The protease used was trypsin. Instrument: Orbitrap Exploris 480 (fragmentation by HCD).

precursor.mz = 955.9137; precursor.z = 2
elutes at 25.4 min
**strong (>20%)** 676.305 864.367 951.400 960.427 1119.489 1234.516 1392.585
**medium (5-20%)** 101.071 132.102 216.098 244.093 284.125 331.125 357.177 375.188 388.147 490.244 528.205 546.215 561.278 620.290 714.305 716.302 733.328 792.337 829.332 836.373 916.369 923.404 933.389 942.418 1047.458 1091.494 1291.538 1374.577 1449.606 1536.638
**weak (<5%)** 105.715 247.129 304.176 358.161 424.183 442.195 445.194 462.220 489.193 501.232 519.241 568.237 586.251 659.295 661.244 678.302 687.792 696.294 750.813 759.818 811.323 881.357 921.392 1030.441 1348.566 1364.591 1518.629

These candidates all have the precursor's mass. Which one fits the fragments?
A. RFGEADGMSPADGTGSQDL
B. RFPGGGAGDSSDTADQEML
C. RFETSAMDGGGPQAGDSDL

(A)

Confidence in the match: firm
Annotation: 101.071 -> immonium Q; 132.102 -> y(1); 216.098 -> SQ internal; 244.093 -> QD internal; 247.129 -> y(2); 284.125 -> PAD internal; 304.176 -> b(2); 331.125 -> SQD internal; 357.177 -> y(3)-H2O; 358.161 -> y(3)-NH3; 375.188 -> y(3); 388.147 -> GSQD internal; 442.195 -> PADGT internal; 445.194 -> y(4)-NH3; 462.220 -> y(4); 490.244 -> b(4); 501.232 -> y(5)-H2O; 519.241 -> y(5); 561.278 -> b(5); 620.290 -> y(6); 659.295 -> y(7)-H2O; 676.305 -> b(6); 687.792 -> b(14)-H2O^2; 716.302 -> b(7)-NH3; 733.328 -> b(7); 759.818 -> b(16)-H2O^2; 792.337 -> y(8); 836.373 -> a(8); 864.367 -> b(8); 881.357 -> b(18)-H2O^2; 923.404 -> a(9); 933.389 -> b(9)-H2O; 942.418 -> y(10)-H2O; 951.400 -> b(9); 960.427 -> y(10); 1030.441 -> b(10)-H2O; 1047.458 -> y(11); 1091.494 -> a(11); 1119.489 -> b(11); 1234.516 -> b(12); 1291.538 -> b(13); 1364.591 -> a(14); 1374.577 -> b(14)-H2O; 1392.585 -> b(14); 1449.606 -> b(15); 1518.629 -> b(16)-H2O; 1536.638 -> b(16)